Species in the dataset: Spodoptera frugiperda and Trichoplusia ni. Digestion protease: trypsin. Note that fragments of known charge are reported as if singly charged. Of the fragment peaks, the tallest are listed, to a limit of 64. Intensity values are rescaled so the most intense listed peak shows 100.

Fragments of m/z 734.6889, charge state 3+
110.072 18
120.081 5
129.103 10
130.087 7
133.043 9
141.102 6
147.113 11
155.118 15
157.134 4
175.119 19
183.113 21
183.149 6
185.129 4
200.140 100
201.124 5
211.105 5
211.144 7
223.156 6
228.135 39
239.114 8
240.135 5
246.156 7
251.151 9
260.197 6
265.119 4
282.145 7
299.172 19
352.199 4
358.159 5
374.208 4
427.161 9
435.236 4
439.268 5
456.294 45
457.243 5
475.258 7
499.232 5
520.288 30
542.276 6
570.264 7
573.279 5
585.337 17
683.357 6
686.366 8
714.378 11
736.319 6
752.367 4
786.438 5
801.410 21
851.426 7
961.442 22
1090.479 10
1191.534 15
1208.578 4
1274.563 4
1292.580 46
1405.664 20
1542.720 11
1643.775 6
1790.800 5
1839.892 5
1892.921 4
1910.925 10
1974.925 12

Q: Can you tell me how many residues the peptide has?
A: A total of 19 residues.

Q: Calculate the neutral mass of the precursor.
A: The expression (m/z − 1.00728) × 3 evaluates to 2201.045 Da.

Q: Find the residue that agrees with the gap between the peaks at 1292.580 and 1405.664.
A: With a residue mass of 113.084, leucine or isoleucine (L/I) matches the gap of 113.084.

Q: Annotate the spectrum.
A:
y(1) +R 175.119
y(2) +A 246.156
y(4) +PI 456.294
y(5) +E 585.337
y(6) +E 714.378
y(7) +S 801.410
y(8) +C[Carbamidomethyl] 961.442
y(9) +E 1090.479
y(10) +T 1191.534
y(11) +T 1292.580
y(12) +I 1405.664
y(13) +H 1542.720
y(14) +T 1643.775
y(15) +M[Oxidation] 1790.800
y(17) +AL 1974.925
b(2) +NL 228.135
b(3) +A 299.172
y(4)-NH3 439.268
y(11)-H2O 1274.563
y(16)-CH4SO 1839.892
y(17)-CH4SO 1910.925
b(2)-NH3 211.105
b(3)-NH3 282.145
a(2) 200.140
internal-LA-CO 157.134
internal-PI-CO 183.149
internal-LA 185.129
internal-PI 211.144
internal-HI-CO 223.156
internal-TH 239.114
internal-HI 251.151
internal-THI 352.199
internal-LM[Oxidation]TH 499.232
immonium H 110.072
immonium C(cam) 133.043

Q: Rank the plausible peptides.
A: NLALM[Oxidation]THITTEC[Carbamidomethyl]SEEPIAR (99%)

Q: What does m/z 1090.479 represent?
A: For m/z 1090.479, the assignment is y(9): the last 9 residues (ECSEEPIAR), charge 1+.

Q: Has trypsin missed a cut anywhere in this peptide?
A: No site was missed.

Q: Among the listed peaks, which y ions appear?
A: y1, y2, y4, y5, y6, y7, y8, y9, y10, y11, y12, y13, y14, y15 and y17.